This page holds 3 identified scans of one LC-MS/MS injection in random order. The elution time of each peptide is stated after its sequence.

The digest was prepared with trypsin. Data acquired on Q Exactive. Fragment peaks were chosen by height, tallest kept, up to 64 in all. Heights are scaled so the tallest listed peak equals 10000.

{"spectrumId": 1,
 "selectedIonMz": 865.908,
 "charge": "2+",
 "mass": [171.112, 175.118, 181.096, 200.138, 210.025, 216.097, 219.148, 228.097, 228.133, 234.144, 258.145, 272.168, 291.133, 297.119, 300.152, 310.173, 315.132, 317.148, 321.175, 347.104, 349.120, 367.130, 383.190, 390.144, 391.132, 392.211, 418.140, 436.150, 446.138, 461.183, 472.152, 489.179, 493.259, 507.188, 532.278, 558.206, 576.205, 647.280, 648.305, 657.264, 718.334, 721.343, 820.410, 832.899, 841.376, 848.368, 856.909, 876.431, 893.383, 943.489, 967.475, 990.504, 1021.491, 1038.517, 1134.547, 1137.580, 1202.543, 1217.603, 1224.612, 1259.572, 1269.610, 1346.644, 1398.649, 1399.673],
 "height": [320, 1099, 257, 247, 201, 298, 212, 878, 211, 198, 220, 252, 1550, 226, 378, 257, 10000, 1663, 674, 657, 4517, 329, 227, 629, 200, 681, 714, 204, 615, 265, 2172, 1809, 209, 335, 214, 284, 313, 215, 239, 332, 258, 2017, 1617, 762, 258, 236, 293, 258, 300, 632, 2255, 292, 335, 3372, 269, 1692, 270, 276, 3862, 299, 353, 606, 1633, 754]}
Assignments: 234.14 is y2, 321.18 is y3, 392.21 is y4, 493.26 is y5, 721.34 is y7, 820.41 is y8, 967.48 is y9, 1038.52 is y10, 1137.58 is y11, 1224.61 is y12, 1021.49 is y10-17, 1346.64 is b13-64, 856.91 is parent-18^2, 258.15 is SVA internal
ID: M(ox)KAC(cam)SVAFVNNTASSK [confident, 99%]
Recorded at 77.9 min

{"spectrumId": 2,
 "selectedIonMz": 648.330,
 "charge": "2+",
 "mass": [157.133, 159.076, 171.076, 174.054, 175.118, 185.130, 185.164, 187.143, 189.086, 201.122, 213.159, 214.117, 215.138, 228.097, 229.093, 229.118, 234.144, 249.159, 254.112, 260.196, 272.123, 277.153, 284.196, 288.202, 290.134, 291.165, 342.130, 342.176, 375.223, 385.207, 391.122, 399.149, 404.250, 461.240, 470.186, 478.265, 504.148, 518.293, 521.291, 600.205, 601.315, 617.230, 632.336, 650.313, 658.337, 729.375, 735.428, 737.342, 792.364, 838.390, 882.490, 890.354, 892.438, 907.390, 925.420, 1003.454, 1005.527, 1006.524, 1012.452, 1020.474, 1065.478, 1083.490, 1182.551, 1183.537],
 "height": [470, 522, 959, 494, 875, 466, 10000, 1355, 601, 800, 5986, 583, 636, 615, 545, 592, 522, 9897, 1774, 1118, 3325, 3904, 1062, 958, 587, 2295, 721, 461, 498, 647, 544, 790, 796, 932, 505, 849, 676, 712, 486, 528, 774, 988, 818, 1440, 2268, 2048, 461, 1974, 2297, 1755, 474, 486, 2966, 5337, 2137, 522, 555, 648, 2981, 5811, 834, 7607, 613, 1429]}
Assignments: 260.20 is y2, 478.27 is y3, 650.31 is y5, 737.34 is y6, 838.39 is y7, 925.42 is y8, 1012.45 is y9, 1083.49 is y10, 1182.55 is y11, 213.16 is b2, 284.20 is b3, 461.24 is y3-17, 1065.48 is y10-18, 185.16 is a2, 391.12 is GDW(diox) internal
ID: LVASSTSGDW(diox)LK [fairly confident, 90%]
Recorded at 64.6 min

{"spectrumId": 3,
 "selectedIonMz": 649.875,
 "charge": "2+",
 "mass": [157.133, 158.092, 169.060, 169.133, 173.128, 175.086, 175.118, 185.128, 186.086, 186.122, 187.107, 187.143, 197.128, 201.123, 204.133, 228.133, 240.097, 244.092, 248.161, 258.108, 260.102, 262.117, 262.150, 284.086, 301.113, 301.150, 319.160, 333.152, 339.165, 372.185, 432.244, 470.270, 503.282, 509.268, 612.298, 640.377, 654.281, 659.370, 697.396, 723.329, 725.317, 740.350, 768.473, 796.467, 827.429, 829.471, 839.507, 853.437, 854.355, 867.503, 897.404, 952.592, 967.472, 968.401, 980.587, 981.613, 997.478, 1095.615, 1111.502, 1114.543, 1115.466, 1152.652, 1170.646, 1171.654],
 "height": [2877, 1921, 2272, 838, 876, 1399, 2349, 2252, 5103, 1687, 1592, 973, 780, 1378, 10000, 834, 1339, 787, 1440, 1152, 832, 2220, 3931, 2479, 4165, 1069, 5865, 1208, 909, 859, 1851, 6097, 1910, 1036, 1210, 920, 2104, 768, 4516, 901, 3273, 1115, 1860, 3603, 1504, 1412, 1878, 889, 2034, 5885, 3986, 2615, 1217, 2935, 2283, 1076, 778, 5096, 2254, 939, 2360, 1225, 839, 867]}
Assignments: 204.13 is y2, 319.16 is y3, 432.24 is y4, 503.28 is y5, 659.37 is y7, 829.47 is y9, 470.27 is b4, 640.38 is b6, 697.40 is b7, 796.47 is b8, 867.50 is b9, 980.59 is b10, 1095.62 is b11, 186.12 is y2-18, 187.11 is y2-17, 301.15 is y3-18, 768.47 is a8, 839.51 is a9, 952.59 is a10, 228.13 is GLG internal
ID: RVVDGLGVAIDGK [confident, 99%]
Recorded at 69.6 min